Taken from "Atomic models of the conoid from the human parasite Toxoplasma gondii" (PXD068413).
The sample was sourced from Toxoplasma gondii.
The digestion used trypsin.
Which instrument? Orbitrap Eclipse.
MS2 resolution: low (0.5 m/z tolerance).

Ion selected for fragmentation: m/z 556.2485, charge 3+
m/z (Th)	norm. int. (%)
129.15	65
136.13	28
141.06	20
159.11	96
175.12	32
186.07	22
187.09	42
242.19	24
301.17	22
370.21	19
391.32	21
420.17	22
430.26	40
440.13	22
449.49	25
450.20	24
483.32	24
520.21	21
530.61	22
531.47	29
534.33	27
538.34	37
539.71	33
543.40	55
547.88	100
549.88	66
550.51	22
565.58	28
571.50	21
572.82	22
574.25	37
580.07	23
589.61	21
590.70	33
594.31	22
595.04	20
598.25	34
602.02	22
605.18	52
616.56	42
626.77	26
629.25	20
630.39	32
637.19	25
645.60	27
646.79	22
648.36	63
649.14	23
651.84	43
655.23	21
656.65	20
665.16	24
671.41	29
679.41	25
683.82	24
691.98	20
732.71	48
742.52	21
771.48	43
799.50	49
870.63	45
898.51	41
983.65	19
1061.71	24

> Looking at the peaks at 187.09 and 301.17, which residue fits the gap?
A difference of 114.08 is observed; it matches asparagine (N), residue mass 114.04.

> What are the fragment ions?
175.12: y(1), 534.33: y(4), 671.41: y(5), 799.50: y(6), 898.51: y(7), 1061.71: y(8), 531.47: y(8)++, 605.18: y(9)++, 648.36: y(10)++, 683.82: y(11)++, 187.09: b(2), 301.17: b(3), 159.11: a(2), 550.51: parent-H2O+++, 136.13: Imm-Y

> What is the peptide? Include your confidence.
- DANASM(ox)YVQHDIMR (high, 99%)

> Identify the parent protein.
Uncharacterized protein (TGME49_266630, A0A125YLZ6), residues 143 to 156.

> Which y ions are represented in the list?
y1, y4, y5, y6, y7, y8, y9, y10 and y11.